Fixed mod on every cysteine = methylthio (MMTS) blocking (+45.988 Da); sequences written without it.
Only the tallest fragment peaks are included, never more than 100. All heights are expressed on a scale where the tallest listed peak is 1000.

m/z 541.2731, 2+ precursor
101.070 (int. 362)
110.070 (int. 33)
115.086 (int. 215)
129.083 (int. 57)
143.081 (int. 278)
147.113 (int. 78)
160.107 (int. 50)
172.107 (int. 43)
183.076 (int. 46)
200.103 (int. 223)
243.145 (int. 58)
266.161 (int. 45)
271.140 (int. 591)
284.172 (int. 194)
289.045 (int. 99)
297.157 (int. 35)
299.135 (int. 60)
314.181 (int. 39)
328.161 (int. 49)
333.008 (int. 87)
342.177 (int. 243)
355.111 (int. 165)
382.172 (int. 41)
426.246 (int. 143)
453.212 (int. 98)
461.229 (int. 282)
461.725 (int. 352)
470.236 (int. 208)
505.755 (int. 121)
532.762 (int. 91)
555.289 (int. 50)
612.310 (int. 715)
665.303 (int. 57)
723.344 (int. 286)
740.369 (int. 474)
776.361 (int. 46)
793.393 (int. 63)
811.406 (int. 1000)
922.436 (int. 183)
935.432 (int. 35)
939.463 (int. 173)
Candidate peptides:
#1 AAQAQGEAAHK (0.99)
Theoretical neutral mass: 1080.5312 Da
Cleavages seen: 9 of 10
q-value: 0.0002
Protein: DUF148 domain-containing protein (HPBE_LOCUS24191, A0A183GNC2)
Residues: 80-90
Neutral mass: 1080.532 Da
Order not shown by the fragments: none
Peak identities: 101.070 (imm Q); 110.070 (imm H); 115.086 (a2); 143.081 (b2); 147.113 (y1); 172.107 (int(AQ-CO)); 200.103 (int(AQ)); 243.145 (a3); 266.161 (y2-H2O); 271.140 (b3); 284.172 (y2); 314.181 (a4); 328.161 (int(QAQ)); 342.177 (b4); 426.246 (y4); 453.212 (b5-NH3); 461.229 (y9-H2O^2); 461.725 (y9-NH3^2); 470.236 (b5); 505.755 (y10^2); 532.762 (parent-NH3^2); 555.289 (y5); 612.310 (y6); 723.344 (y7-NH3); 740.369 (y7); 793.393 (y8-H2O); 811.406 (y8); 922.436 (y9-NH3); 935.432 (b10); 939.463 (y9)

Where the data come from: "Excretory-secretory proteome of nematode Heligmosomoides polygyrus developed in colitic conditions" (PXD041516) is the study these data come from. organism=Heligmosomoides polygyrus bakeri. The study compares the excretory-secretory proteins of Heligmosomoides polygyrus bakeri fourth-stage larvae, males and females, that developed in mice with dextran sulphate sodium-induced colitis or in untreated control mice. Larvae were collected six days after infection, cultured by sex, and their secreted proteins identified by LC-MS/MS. Conditions of this sample: material: excretory-secretory products; time: L4 stage (6 days post infection). Proteins were cut into peptides with trypsin. Spectra were acquired on LTQ Orbitrap Elite.